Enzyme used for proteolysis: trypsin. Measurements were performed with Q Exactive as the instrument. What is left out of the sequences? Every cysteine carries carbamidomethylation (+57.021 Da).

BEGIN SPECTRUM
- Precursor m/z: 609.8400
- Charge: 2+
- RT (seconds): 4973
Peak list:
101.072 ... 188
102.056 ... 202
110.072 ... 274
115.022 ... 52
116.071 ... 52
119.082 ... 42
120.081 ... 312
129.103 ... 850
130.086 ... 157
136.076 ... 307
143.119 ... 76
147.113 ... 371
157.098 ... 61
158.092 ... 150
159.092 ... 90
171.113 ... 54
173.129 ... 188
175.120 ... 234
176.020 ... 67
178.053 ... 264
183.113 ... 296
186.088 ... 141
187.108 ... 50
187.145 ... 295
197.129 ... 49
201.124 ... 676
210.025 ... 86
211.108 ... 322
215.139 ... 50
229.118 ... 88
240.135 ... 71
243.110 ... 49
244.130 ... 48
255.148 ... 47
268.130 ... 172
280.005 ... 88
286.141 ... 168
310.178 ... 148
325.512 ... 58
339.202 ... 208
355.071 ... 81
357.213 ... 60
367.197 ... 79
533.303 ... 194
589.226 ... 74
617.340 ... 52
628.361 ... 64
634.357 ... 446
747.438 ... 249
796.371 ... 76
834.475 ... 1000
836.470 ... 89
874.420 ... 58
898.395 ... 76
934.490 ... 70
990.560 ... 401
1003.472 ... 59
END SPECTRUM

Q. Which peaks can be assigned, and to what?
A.
102.056: a1
129.103: VG-CO internal
157.098: VG internal
158.092: y1-NH3
175.120: y1
187.108: VS internal
187.145: IT-CO internal
197.129: IT-H2O internal
201.124: a2
211.108: b2-H2O
215.139: IT internal
229.118: b2
244.130: GVS internal
268.130: b3-H2O
286.141: b3
357.213: GVSI internal
367.197: b4-H2O
533.303: y5
634.357: y6
747.438: y7
834.475: y8
990.560: y10

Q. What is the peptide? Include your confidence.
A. EVGVSITGTTVR [0.99]